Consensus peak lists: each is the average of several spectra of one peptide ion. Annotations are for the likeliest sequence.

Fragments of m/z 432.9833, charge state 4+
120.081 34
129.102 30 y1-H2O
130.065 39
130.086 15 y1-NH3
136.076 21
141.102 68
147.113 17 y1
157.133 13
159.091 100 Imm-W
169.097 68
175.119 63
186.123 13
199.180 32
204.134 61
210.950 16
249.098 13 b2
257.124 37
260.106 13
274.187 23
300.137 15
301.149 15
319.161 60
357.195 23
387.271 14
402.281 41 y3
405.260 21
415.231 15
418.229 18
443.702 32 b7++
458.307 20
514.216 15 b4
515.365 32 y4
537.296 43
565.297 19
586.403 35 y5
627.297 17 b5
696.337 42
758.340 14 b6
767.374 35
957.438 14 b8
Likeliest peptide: Q[Gln->pyro-Glu]HQHLMQAWAIVRK - almost certain, 99%
PTMs: cyclisation to pyroglutamate on Q1
Protein's organism: Escherichia coli
Order not shown by the fragments: Q1-H2, Q3-H4, V12-R13

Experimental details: The sample comes from Escherichia coli. Acquired with HCD fragmentation.